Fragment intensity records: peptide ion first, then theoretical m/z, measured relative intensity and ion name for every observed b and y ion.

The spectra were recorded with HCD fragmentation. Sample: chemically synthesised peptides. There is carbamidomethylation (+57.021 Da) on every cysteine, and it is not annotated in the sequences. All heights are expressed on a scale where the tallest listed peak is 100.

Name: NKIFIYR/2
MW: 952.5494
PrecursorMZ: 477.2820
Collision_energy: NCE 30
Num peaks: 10
175.119 9 y1
243.145 23 b2
338.182 5 y2
356.229 20 b3
420.261 8 y6(2+)
451.266 13 y3
503.298 2 b4
598.335 100 y4
711.419 94 y5
839.514 2 y6

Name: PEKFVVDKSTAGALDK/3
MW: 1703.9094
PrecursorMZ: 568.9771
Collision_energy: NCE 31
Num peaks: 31
147.113 79 y1
227.103 68 b2
262.140 74 y2
355.198 32 b3
375.224 37 y3
408.219 11 b7(2+)
445.751 32 y9(2+)
446.261 16 y4
472.266 42 b8(2+)
502.266 32 b4
503.282 58 y5
515.782 21 b9(2+)
552.798 21 y11(2+)
566.306 11 b10(2+)
574.320 47 y6
601.334 32 b5
601.824 5 b11(2+)
602.333 42 y12(2+)
665.854 11 b13(2+)
675.367 58 y7
675.867 63 y13(2+)
700.403 26 b6
722.396 11 b14(2+)
739.914 100 y14(2+)
762.399 95 y8
779.909 11 b15(2+)
804.436 53 y15(2+)
815.430 26 b7
890.494 21 y9
1005.521 26 y10
1104.589 16 y11

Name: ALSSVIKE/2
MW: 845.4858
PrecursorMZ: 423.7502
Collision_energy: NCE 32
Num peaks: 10
148.060 10 y1
185.128 48 b2
272.160 5 b3
276.155 100 y2
388.232 3 y7(2+)
389.239 38 y3
488.308 11 y4
575.340 17 y5
662.372 69 y6
775.456 4 y7

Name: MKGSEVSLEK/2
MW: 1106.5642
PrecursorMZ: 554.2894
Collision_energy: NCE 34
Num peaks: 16
147.113 14 y1
260.143 11 b2
276.155 9 y2
317.164 3 b3
389.239 8 y3
476.271 17 y4
488.769 36 y9(2+)
575.340 9 y5
632.307 2 b6
704.383 5 y6
719.339 2 b7
791.415 9 y7
832.423 2 b8
848.436 100 y8
961.466 2 b9
976.531 17 y9

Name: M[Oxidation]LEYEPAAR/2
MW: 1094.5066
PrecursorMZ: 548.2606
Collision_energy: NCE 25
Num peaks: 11
175.119 3 y1
246.156 2 y2
261.127 59 b2
390.169 49 b3
414.246 53 y4
543.289 28 y5
553.233 9 b4
682.275 10 b5
706.352 82 y6
835.394 100 y7
948.479 11 y8

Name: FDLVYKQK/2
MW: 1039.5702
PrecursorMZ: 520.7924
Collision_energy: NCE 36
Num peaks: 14
147.113 11 y1
263.103 100 b2
275.171 41 y2
283.668 1 y4(2+)
333.203 5 y5(2+)
376.187 33 b3
389.745 9 y6(2+)
403.266 38 y3
447.258 9 y7(2+)
475.255 4 b4
566.330 94 y4
665.398 51 y5
778.482 34 y6
893.509 25 y7

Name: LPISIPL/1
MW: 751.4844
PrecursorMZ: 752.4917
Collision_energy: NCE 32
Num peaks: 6
211.144 48 b2
229.155 52 y2
324.228 27 b3
342.239 4 y3
411.260 100 b4
524.344 31 b5

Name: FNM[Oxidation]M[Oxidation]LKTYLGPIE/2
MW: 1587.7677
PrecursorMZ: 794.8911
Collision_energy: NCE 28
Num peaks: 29
148.060 11 y1
261.145 12 y2
262.119 17 b2
358.197 100 y3
409.154 18 b3
415.219 100 y4
528.303 20 y5
531.243 4 b8(2+)
556.189 19 b4
587.785 1 b9(2+)
590.818 5 y10(2+)
616.296 14 b10(2+)
664.335 14 y11(2+)
664.823 41 b11(2+)
669.273 26 b5
691.366 5 y6
721.365 17 b12(2+)
792.414 5 y7
797.368 5 b6
898.416 7 b7
920.509 21 y8
1033.593 9 y9
1061.479 16 b8
1174.563 41 b9
1180.628 11 y10
1231.585 44 b10
1327.664 4 y11
1328.638 2 b11
1441.722 1 b12

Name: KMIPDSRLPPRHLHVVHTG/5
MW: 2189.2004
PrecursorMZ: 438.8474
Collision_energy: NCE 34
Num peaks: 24
177.087 100 y2
207.111 5 y4(2+)
256.645 5 y5(2+)
260.143 7 b2
314.146 48 y3
325.174 14 y6(2+)
373.227 38 b3
379.215 17 b10(3+)
381.716 2 y7(2+)
384.884 14 y10(3+)
413.214 26 y4
417.235 7 y11(3+)
431.248 10 b11(3+)
450.246 2 y8(2+)
512.283 19 y5
528.297 5 y9(2+)
535.974 29 y14(3+)
560.316 10 b14(3+)
576.823 7 y10(2+)
585.307 33 b5
606.668 52 y16(3+)
644.362 7 y17(3+)
649.342 5 y6
759.942 7 y13(2+)